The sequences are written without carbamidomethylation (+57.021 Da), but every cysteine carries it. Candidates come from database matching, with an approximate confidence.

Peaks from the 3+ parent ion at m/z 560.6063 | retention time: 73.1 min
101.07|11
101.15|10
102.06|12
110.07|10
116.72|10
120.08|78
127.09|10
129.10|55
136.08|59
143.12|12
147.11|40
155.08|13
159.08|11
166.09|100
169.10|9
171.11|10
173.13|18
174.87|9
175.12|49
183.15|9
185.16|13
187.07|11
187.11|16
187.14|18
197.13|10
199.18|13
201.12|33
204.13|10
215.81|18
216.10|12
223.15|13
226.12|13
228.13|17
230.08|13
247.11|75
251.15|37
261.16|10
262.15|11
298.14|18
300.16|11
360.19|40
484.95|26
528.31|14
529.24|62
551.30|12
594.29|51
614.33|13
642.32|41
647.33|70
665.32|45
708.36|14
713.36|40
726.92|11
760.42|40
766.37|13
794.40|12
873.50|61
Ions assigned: y1 = 147.11, y2 = 261.16, y5 = 594.29, y6 = 665.32, y7 = 766.37, b2 = 251.15, b4 = 529.24, b5 = 642.32, b6 = 713.36, y1-H2O = 129.10, a2 = 223.15, a5 = 614.33, internal-DIA = 300.16, imm E = 102.06, imm H = 110.07, imm F = 120.08, imm Y = 136.08
Top candidate: HLYDIASNTAGEFNK
Match confidence: confident, 99%
Modified residues: none; Chemical formula: C74H110N20O25; Calculated mass: 1678.7951 Da; Explained intensity: 40%; Cleavages seen: 9 of 14; Observed mass: 1678.797 Da; Residues whose order the peaks leave open: H1-L2, Y3-D4, S7-N8, G11-F13

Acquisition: Protease: trypsin. Which instrument? Q Exactive HF.